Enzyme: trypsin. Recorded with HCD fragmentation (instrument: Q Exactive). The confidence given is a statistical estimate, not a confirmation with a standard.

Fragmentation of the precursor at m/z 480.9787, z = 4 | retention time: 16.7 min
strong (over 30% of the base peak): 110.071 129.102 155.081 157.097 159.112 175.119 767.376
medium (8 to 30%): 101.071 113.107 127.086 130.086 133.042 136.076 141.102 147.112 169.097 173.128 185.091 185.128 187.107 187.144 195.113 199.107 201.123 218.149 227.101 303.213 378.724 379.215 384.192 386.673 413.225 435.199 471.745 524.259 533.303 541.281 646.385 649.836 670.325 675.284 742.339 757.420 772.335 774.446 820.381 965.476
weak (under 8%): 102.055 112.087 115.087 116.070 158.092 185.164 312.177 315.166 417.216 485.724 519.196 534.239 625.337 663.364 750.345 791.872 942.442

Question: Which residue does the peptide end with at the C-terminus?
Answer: Arginine, symbol R.

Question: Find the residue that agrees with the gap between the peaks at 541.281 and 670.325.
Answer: The separation is 129.044, consistent with glutamate (E) at residue mass 129.043.

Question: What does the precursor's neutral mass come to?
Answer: A neutral mass of 1919.886 Da follows from (m/z − 1.00728) × 4.

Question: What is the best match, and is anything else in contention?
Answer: SPPGVC[+57.0215]SRDPTPEQTHR
Confidence: 99%

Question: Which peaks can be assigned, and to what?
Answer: 101.071 -> imm Q | 102.055 -> imm E | 110.071 -> imm H | 112.087 -> imm R-17 | 133.042 -> imm C(cam) | 157.097 -> a2 | 158.092 -> y1-17 | 175.119 -> y1 | 185.091 -> b2 | 312.177 -> y2 | 384.192 -> y6^2 | 413.225 -> y3 | 519.196 -> internal C[+57.0215]SRD | 524.259 -> y4-17 | 541.281 -> y4 | 670.325 -> y5 | 742.339 -> y12^2 | 750.345 -> y6-17 | 767.376 -> y6 | 791.872 -> y13^2 | 820.381 -> y14^2 | 965.476 -> y8
Further peaks fit a co-eluting peptide: SVQLTEKR [z=2] - 187.107 -> b2 | 303.213 -> y2 | 315.166 -> b3 | 533.303 -> y4 | 646.385 -> y5 | 774.446 -> y6